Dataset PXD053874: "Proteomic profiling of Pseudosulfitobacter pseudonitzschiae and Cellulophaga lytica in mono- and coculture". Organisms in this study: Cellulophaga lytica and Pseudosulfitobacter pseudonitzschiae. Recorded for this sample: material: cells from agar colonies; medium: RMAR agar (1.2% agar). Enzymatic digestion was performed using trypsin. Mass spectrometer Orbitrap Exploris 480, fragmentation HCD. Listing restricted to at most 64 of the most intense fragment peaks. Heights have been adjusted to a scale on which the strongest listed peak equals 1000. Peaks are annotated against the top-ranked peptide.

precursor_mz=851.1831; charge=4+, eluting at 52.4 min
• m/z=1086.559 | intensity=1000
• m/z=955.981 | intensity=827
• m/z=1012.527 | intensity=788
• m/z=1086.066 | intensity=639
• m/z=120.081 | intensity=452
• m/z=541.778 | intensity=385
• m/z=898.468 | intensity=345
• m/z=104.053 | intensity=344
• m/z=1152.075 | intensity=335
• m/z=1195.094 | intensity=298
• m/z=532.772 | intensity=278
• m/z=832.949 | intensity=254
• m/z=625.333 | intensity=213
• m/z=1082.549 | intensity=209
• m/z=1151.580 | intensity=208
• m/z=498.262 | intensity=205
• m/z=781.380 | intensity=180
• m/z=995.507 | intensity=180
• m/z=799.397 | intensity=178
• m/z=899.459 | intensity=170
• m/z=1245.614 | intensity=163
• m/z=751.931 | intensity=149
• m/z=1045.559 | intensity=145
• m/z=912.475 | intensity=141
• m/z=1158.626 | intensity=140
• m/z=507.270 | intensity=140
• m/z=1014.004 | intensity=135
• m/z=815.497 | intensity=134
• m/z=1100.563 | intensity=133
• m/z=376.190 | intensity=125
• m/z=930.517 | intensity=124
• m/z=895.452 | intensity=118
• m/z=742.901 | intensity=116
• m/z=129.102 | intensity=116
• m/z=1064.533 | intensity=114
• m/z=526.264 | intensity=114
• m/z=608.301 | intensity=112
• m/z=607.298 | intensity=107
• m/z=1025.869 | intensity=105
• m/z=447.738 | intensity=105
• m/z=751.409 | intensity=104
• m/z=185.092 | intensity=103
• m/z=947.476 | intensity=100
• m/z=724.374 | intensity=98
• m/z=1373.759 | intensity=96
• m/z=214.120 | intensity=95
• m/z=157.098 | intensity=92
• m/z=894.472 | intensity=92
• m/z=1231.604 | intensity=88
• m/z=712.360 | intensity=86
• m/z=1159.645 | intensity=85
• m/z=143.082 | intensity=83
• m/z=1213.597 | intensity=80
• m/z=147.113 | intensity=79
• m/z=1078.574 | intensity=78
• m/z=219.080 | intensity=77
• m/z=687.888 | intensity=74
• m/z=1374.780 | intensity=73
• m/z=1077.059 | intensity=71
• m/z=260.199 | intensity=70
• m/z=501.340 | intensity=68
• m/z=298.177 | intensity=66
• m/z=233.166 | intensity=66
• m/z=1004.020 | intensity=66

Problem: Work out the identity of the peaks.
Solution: 104.053 -> immonium M, 120.081 -> immonium F, 129.102 -> y(1)-H2O, 147.113 -> y(1), 157.098 -> a(2), 185.092 -> b(2), 214.120 -> internal NV, 219.080 -> internal SM, 260.199 -> y(2), 298.177 -> b(3), 376.190 -> internal FLD, 501.340 -> y(4), 526.264 -> b(5), 608.301 -> b(6)-NH3, 625.333 -> b(6), 712.360 -> b(7), 724.374 -> y(18)+++, 742.901 -> y(13)-NH3++, 751.409 -> y(13)++, 781.380 -> b(8)-H2O, 799.397 -> b(8), 815.497 -> y(7), 832.949 -> y(14)++, 894.472 -> b(9)-H2O, 895.452 -> b(9)-NH3, 898.468 -> y(15)++, 912.475 -> b(9), 930.517 -> y(8), 947.476 -> y(16)-NH3++, 955.981 -> y(16)++, 995.507 -> b(10)-H2O, 1004.020 -> y(17)-NH3++, 1012.527 -> y(17)++, 1045.559 -> y(9), 1077.059 -> y(18)-H2O++, 1082.549 -> b(11)-H2O, 1086.066 -> y(18)++, 1086.559 -> y(18)++ 13C, 1100.563 -> b(11), 1151.580 -> y(19)++, 1152.075 -> y(19)++ 13C, 1158.626 -> y(10), 1195.094 -> y(20)++, 1213.597 -> b(12)-H2O, 1231.604 -> b(12), 1245.614 -> y(21)++, 1373.759 -> y(12)

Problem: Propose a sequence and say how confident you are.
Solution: SPLNNVSSLTSMFLDMYQSKIDDEGKQILK, 95%